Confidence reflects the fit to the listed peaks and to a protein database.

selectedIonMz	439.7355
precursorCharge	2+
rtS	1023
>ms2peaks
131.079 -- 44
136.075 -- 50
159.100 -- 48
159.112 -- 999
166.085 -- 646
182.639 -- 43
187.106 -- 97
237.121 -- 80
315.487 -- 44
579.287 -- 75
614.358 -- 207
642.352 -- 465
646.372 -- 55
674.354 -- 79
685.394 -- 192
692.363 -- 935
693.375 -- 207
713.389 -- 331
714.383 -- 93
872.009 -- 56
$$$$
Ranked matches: {"SVIRGEAF": "99%"}
Formula: C39H63N11O12
Monoisotopic mass: 877.4658 Da
Mass error: -10.6 ppm
Explained intensity: 87%
Cleavages seen: 4 of 7
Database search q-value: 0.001
Residues whose order the peaks leave open: S1-V2, R4-E6
Interpreted peaks: [(159.112, "a2"), (166.085, "y1"), (187.106, "b2"), (237.121, "y2"), (579.287, "y5"), (614.358, "a6"), (642.352, "b6"), (674.354, "y6-H2O"), (685.394, "a7"), (692.363, "y6"), (713.389, "b7")]

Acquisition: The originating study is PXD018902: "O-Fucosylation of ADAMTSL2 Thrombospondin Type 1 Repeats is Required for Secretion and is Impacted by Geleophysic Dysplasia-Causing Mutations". The biological source of the sample is Mus musculus. Recorded for this sample: strain: HEK293T (expression host); material: purified recombinant ADAMTSL2-Myc-6xHis protein. Enzymatic digestion was performed using chymotrypsin. Mass spectrometer: Q Exactive. Fragmentation method: HCD.